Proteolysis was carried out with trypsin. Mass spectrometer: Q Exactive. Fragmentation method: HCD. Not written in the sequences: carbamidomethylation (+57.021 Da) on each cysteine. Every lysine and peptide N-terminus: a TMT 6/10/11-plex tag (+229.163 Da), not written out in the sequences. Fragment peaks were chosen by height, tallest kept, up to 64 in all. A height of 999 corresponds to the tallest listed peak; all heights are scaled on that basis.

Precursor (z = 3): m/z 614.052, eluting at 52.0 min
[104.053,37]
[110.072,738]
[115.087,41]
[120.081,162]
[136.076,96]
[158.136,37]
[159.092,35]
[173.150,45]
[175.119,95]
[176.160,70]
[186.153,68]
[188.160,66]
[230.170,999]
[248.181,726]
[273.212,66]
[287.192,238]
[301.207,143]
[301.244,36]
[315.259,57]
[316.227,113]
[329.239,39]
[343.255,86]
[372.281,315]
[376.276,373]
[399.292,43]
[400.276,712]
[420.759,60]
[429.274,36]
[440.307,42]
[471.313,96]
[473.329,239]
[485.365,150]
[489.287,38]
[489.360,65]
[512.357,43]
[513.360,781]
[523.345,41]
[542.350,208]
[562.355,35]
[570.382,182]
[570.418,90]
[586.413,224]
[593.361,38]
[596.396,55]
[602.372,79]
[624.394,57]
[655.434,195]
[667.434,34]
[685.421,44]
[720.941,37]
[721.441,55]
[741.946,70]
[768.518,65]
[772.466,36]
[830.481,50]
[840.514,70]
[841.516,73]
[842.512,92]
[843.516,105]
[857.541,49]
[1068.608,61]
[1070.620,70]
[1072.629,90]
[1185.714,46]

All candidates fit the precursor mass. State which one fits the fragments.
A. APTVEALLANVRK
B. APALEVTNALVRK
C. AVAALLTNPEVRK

C
Matched b and y ions: 3 for A, 3 for B and 15 for C.

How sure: firm, 99%
Explained peaks: intact tag at 230.170, b2+ at 400.276, y1+ at 376.276, a2+ at 372.281, b4+ at 542.350, b5+ at 655.434, b1+ at 301.207, y3++ at 316.227, b3+ at 471.313, y7+ at 1072.629, y5-NH3+ 13C at 841.516, y5-NH3+ at 840.514, a1+ at 273.212, b6+ at 768.518, y5-NH3++ at 420.759, y11++ 13C at 721.441, y5+ at 857.541, y8+ at 1185.714, y10++ at 685.421, y8++ at 593.361, y11++ at 720.941, y5++ at 429.274